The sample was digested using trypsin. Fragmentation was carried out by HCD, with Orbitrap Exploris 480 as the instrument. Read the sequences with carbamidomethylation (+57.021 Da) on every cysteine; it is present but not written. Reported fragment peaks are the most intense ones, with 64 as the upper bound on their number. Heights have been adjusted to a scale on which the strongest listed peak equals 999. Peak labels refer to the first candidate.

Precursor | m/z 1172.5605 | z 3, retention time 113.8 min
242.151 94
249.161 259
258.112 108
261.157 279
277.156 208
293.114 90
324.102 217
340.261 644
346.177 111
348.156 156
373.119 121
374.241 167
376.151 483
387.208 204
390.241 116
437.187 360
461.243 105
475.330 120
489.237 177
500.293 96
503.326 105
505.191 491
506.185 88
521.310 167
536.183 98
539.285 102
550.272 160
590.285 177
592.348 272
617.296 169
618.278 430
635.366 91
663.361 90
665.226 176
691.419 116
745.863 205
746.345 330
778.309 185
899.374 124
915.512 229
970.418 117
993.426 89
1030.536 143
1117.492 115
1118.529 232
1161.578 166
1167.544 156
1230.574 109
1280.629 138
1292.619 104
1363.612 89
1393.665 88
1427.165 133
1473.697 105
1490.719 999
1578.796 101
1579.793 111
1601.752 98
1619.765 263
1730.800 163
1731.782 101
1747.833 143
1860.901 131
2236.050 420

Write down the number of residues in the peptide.
The peptide is 29 residues long.

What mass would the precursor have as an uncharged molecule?
The neutral mass is 3514.660 Da, from (m/z − 1.00728) × 3.

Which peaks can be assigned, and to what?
{"y13+": 1490.719, "b3+": 340.261, "int(PDYE)": 505.191, "int(PDY)": 376.151, "int(PDYEL)": 618.278, "y19+": 2236.050, "int(LYC)": 437.187, "y2+": 261.157, "y5+": 592.348, "y14+": 1619.765, "int(LY-CO)": 249.161, "y19++": 1118.529, "y8+": 915.512, "int(YC)": 324.102, "int(LY)": 277.156, "y13++": 745.863, "int(LPDY)": 489.237, "int(PDYLQ)": 617.296, "y3+": 374.241, "y4+": 521.310, "y10+": 1161.578, "y15-NH3+": 1730.800, "int(LLYC)": 550.272, "b9+": 1167.544, "y9+": 1030.536, "y15+": 1747.833, "b10+": 1280.629, "y24++": 1427.165, "y16+": 1860.901, "int(CPD)": 373.119, "a4+": 475.330, "int(LLY)": 390.241, "y6+": 691.419, "int(QE)": 258.112, "y13-NH3+": 1473.697, "b4+": 503.326, "y11+": 1292.619, "y14-H2O+": 1601.752, "int(YCPD)": 536.183, "int(LQ)": 242.151, "a5+": 635.366, "b5+": 663.361, "int(YE)": 293.114, "y12+": 1393.665}

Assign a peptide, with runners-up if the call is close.
LLLYCPDYELPDYLQEPTMMDSHVAFLNK
Confidence: firm
Alternatives: -

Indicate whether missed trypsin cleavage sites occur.
No, none.